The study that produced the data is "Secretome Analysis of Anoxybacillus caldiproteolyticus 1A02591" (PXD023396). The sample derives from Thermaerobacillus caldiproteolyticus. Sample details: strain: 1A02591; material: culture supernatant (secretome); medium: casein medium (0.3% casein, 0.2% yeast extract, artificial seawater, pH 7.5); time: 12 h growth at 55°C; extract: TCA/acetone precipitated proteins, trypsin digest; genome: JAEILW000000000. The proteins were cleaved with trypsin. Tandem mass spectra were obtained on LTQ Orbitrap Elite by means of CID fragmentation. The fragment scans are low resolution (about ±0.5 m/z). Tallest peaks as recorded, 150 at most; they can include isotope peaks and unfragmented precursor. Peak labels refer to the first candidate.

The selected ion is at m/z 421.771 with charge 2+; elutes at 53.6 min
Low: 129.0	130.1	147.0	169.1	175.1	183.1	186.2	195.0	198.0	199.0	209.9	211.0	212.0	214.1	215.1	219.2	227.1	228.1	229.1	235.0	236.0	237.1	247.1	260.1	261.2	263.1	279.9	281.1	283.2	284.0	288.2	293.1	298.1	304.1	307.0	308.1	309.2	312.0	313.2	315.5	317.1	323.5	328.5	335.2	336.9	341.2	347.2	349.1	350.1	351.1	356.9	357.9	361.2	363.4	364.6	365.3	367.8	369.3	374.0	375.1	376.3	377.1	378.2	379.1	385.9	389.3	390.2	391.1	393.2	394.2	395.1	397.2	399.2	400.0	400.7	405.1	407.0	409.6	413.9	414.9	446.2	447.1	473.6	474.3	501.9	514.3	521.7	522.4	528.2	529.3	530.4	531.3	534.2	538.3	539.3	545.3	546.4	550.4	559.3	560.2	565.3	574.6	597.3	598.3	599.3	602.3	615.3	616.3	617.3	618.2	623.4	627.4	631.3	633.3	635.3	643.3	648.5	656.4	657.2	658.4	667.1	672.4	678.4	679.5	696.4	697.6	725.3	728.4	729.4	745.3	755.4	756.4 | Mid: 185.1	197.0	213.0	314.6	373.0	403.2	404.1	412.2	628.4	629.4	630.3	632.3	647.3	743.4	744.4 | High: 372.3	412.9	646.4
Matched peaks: y1 +K 147.0; y4 +TIL 474.3; y5 +A 545.3; y6 +T 646.4; y7 +P 743.4; y7^2 372.3; b2 +VP 197.0; y6-H2O 628.4; y6-NH3 629.4; a2 169.1; prec-H2O^2 412.9; y5 M+1 546.4; y6 M+1 647.3; y7 M+1 744.4
Plausible peptides:
- VPTATILK (prob. 0.99)
Mods: none | Calculated mass: 841.5273 Da | Intensity explained: 50% | Backbone bonds with an ion: 5 of 7 | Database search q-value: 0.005 | Order not shown by the fragments: T5-L7